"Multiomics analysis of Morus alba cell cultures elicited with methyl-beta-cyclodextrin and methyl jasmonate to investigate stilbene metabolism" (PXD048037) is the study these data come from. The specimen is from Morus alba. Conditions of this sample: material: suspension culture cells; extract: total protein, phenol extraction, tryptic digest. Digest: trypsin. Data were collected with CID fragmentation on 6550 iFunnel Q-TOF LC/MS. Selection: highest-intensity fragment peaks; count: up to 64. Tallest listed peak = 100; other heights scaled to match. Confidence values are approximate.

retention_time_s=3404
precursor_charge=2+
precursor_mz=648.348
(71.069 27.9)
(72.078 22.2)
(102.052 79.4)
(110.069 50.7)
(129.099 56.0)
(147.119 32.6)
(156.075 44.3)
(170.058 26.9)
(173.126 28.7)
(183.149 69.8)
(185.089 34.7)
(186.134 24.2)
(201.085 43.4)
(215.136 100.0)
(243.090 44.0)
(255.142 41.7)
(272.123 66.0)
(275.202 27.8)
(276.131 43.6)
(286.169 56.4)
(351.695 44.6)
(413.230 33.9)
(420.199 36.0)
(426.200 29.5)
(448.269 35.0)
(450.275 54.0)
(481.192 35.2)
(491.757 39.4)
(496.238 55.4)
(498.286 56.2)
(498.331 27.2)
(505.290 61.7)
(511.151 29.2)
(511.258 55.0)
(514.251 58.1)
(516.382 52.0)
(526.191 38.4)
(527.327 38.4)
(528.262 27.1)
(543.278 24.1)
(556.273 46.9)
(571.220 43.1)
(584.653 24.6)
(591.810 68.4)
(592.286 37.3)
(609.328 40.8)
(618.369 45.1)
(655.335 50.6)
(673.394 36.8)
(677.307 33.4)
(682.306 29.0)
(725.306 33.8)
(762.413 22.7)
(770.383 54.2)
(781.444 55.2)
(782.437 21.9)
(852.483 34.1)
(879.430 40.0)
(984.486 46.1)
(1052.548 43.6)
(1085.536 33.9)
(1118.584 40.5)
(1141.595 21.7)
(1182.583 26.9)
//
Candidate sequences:
1. IPTTIDVATEVH, 0.98
Modified residues: none; Molecular formula: C57H94N14O20; Matched intensity: 25%; Backbone bonds with an ion: 8 of 11; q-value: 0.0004; Protein match: Elongation factor Tu (L484_015633, W9R8N7); Precursor neutral mass: 1294.681 Da
Peak annotations:
ion	m/z
y1	156.075
y2	255.142
y5	556.273
y6	655.335
y9	984.486
y10	1085.536
y10++	543.278
y11	1182.583
y11++	591.810
b4	413.230
a2	183.149
int PTTID	528.262
immonium V	72.078
immonium E	102.052
immonium H	110.069